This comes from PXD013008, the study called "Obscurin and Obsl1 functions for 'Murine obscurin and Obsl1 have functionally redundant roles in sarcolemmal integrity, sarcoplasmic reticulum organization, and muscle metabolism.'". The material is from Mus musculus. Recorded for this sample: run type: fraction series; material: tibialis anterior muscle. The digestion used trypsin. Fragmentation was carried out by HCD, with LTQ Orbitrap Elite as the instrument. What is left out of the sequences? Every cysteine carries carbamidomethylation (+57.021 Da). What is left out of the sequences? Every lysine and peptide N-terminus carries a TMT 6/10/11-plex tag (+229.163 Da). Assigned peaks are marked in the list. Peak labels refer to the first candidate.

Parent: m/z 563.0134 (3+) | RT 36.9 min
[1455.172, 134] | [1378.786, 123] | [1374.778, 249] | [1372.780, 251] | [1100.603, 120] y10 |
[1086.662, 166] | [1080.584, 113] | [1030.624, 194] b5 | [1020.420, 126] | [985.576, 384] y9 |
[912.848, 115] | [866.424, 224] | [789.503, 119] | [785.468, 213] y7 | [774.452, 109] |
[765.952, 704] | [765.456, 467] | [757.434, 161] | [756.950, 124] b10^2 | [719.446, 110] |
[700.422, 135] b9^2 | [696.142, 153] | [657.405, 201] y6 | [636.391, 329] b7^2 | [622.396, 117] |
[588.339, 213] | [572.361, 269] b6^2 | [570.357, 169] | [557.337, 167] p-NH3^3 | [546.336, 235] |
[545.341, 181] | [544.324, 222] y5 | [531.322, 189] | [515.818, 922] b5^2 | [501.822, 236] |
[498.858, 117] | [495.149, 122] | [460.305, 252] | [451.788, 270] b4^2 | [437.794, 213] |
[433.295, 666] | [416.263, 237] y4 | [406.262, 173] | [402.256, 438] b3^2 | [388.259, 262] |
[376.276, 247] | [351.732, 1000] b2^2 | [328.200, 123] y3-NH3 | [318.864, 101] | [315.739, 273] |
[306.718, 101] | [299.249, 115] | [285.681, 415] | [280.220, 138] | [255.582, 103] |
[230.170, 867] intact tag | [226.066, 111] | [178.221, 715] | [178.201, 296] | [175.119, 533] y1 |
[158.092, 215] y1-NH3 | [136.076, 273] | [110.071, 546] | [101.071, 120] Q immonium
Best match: KDTVQIQAGLR
Confidence in the match: 0.99
Modifications: only the fixed ones
Molecular formula: C68[13C]8H133N19[15N]2O21
Error: -0.6 ppm
Protein match: Voltage-dependent L-type calcium channel subunit alpha-1S (Cacna1s, Q02789)
Location: 1550-1560
Organism: Mus musculus